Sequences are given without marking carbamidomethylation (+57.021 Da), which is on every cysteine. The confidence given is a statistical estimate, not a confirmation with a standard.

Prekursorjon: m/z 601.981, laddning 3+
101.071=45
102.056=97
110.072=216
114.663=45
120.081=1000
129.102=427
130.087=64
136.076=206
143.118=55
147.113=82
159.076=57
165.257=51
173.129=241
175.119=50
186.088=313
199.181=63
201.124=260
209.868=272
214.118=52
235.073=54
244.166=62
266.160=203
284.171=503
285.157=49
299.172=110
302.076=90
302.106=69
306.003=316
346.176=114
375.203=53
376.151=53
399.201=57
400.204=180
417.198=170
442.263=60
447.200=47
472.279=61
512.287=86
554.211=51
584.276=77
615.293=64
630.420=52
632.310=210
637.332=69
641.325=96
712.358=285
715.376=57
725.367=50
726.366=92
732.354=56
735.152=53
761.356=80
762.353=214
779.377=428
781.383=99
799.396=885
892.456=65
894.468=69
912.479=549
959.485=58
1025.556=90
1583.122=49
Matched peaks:
- Imm-F, 120.081
- y(7), 799.396
- y(8), 912.479
- y(2), 284.171
- b(7), 779.377
- y(1)-H2O, 129.102
- y(6), 712.358
- b(2), 201.124
- a(2), 173.129
- Imm-H, 110.072
- b(7)-NH3, 762.353
- b(6), 632.310
- y(2)-H2O, 266.160
- y(7) 2+, 400.204
- y(7)-H2O, 781.383
- Imm-E, 102.056
- y(5), 641.325
- y(9), 1025.556
- y(4), 512.287
- y(1), 147.113
- b(7)-H2O, 761.356
- y(8)-H2O, 894.468
- b(8), 892.456
- b(6)-NH3, 615.293
- y(1)-NH3, 130.087
- internal SA, 159.076
- b(7)-CH4SO, 715.376
- y(3), 399.201
- internal SM(ox), 235.073
- internal LNF, 375.203
- internal GLN, 285.157
Suggested sequence: LSM(ox)GLNFLLSAELDHK - 99%
Modifications: oxidation on M3; Formula: C80H130N20O25S; Explained intensity: 70%; Cleavages seen: 11 of 15; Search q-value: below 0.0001; Precursor neutral mass: 1802.921 Da

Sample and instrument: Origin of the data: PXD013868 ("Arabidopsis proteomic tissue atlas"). The material is from Arabidopsis thaliana. The sample: strain: Columbia-0; genotype: wild type. Digestion was done with trypsin. Fragmentation: HCD; instrument: Q Exactive HF.